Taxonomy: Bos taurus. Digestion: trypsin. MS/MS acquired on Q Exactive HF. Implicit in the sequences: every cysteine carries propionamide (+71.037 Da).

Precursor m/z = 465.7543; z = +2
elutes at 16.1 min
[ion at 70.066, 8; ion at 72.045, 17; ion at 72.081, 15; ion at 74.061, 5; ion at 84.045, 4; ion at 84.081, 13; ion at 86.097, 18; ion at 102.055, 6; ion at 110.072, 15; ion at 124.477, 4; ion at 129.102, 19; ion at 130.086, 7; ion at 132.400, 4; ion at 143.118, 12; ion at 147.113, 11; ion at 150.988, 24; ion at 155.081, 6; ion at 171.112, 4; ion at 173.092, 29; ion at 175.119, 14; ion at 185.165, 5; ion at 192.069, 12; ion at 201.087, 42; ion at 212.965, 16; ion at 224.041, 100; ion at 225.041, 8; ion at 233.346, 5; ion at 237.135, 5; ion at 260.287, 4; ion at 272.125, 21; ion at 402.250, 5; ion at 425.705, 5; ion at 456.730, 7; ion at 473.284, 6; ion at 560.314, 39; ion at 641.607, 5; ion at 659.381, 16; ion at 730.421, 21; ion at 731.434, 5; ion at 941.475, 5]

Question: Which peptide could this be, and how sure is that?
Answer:
#1 AEAKENLR, fairly high, 90%

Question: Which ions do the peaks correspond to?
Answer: 84.05: immonium E-H2O | 84.08: immonium K-NH3 | 86.10: immonium L/I | 102.06: immonium E | 173.09: a2 | 175.12: y1 | 201.09: b2 | 272.13: b3 | 402.25: y3 | 659.38: y5 | 730.42: y6

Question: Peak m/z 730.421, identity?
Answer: That peak, m/z 730.421, is y6: the last 6 residues (AKENLR), charge 1+.

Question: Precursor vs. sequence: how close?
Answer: theoretical_mz=465.7538; error=+1.1 ppm.

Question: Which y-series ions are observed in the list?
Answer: y1, y3, y5 and y6.

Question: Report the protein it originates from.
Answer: Cilia- and flagella-associated protein 418 (CFAP418, E1BC52), residues 45 to 52.